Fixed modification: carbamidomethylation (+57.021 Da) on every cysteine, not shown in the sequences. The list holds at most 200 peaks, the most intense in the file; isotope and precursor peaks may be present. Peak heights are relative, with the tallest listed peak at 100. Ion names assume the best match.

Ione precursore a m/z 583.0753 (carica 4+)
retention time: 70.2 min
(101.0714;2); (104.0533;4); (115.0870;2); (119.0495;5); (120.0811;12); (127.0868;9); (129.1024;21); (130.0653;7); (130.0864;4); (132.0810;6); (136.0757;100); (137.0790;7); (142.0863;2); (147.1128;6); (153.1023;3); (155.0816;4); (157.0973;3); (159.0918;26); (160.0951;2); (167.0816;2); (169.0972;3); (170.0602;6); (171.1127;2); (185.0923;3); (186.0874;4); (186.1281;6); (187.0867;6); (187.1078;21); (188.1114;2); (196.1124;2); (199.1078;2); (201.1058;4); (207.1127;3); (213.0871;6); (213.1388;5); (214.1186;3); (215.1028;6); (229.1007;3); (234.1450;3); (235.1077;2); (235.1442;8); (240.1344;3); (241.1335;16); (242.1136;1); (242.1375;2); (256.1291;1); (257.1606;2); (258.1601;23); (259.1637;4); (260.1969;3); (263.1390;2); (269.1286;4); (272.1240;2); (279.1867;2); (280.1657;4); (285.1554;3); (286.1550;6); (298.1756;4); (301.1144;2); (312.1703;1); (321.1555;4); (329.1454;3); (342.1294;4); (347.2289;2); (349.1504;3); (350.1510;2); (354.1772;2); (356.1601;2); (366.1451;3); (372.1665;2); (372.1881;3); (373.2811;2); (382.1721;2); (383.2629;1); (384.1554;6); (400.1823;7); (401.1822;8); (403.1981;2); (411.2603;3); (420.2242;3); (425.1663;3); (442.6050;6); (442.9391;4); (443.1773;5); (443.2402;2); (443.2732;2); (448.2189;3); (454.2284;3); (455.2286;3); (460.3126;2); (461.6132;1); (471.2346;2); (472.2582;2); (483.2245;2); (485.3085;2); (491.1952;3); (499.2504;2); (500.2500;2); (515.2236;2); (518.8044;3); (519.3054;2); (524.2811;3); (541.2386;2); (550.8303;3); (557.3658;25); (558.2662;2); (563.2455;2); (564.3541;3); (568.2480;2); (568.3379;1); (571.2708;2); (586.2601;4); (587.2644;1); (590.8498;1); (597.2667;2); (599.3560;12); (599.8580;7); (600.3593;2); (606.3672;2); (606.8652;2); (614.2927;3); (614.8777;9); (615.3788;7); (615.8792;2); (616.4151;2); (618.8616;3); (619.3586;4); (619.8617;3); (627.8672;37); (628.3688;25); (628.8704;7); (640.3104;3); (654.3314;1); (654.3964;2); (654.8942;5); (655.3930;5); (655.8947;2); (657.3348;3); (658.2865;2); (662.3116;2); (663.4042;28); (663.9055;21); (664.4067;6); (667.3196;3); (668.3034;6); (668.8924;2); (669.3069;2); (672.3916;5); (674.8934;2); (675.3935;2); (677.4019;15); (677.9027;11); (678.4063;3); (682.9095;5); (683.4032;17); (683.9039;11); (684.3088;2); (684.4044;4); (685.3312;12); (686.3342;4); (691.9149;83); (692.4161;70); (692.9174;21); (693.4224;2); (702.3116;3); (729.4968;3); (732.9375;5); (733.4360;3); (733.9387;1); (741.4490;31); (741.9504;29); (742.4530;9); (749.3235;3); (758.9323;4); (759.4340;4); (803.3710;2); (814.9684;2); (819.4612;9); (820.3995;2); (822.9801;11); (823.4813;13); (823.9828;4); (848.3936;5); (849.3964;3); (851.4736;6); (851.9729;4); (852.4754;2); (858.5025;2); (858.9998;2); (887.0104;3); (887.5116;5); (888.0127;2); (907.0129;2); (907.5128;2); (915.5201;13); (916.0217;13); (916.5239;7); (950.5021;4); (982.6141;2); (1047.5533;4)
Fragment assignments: immonium Y (136.0757), y12^2+ (691.9149), y12^2+ M+1 (692.4161), y13^2+ (741.4490), y13^2+ M+1 (741.9504), y11^2+ (663.4042), immonium W (159.0918), a2 (258.1601), y11^2+ M+1 (663.9055), y12^2+ M+2 (692.9174), int. VD-CO (187.1078), y1-H2O (129.1024), y12-NH3^2+ (683.4032), y17^2+ M+1 (916.0217), y14^2+ M+1 (823.4813), y17^2+ (915.5201), b7 (685.3312), y14^2+ (822.9801), y12-NH3^2+ M+1 (683.9039), int. GP-CO (127.0868), y10^2+ (614.8777), y13^2+ M+2 (742.4530), b3 (401.1822), int. YV-CO (235.1442), y10^2+ M+1 (615.3788), y17^2+ M+2 (916.5239), immonium Y M+1 (137.0790), int. VD (215.1028), y11^2+ M+2 (664.4067), b2 (286.1550), y1 (147.1128), y11^3+ (442.6050), b8 (848.3936), y12-H2O^2+ (682.9095), y11-NH3^2+ (654.8942), y11-NH3^2+ M+1 (655.3930), y13-NH3^2+ (732.9375), y16^2+ M+1 (887.5116), y14^2+ M+2 (823.9828), b7 M+1 (686.3342), y11^3+ M+1 (442.9391), y1-NH3 (130.0864), a2 M+1 (259.1637), int. GP (155.0816), int. GGA (186.0874), y12-NH3^2+ M+2 (684.4044), a7 (657.3348), int. GGAY (349.1504), b8 M+1 (849.3964), y9^2+ (564.3541), y2 (234.1450), y16^2+ (887.0104), int. VG (157.0973), y6 (729.4968), int. DVGG (329.1454), b6 (614.2927), int. VGG (214.1186), int. VGGA (285.1554), b7-H2O (667.3196), y13-NH3^2+ M+1 (733.4360), int. AY-CO (207.1127), y15^2+ M+1 (858.9998), int. AY (235.1077), immonium W M+1 (160.0951), y8-NH3 (982.6141), y16^2+ M+2 (888.0127), y17-NH3^2+ (907.0129), int. PT-CO (171.1127), y11-H2O^2+ (654.3964), y10-NH3^2+ M+1 (606.8652), y10-NH3^2+ (606.3672), y5 (616.4151), y3 (347.2289), int. YV (263.1390), int. GGAY M+1 (350.1510), y15^2+ (858.5025), y11^3+ M+2 (443.2732), int. VD-CO M+1 (188.1114), int. PT (199.1078), y10^2+ M+2 (615.8792), y12^2+ M+3 (693.4224), a8 (820.3995), y11-NH3^2+ M+2 (655.8947), int. DVG (272.1240), y17-NH3^2+ M+1 (907.5128), immonium Q (101.0714), y13-NH3^2+ M+2 (733.9387), int. GPT (256.1291), y12^3+ (461.6132)
Call: WVDVGGAYVGPTQNRILRLSK (99%)
Modified residues: none | Chemical formula: C105H169N31O29 | Calculated mass: 2328.2702 Da | Share of listed intensity explained: 63% | Protein's organism: Mus musculus
Probable co-eluting peptide: MKPDETPMFDPSLLK, charge 3, m/z 583.62; its peaks: y2 (260.1969), y3 (373.2811), y4 (460.3126), y5 (557.3658), y6 (672.3916), b6 (702.3116), y7 (819.4612), y8 (950.5021), y9 (1047.5533)

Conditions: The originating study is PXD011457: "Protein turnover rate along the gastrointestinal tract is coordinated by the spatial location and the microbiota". This sample is of Mus musculus origin. Sample details: fraction: SAX fraction pH 3. Digested with trypsin. Method used for fragmentation: HCD.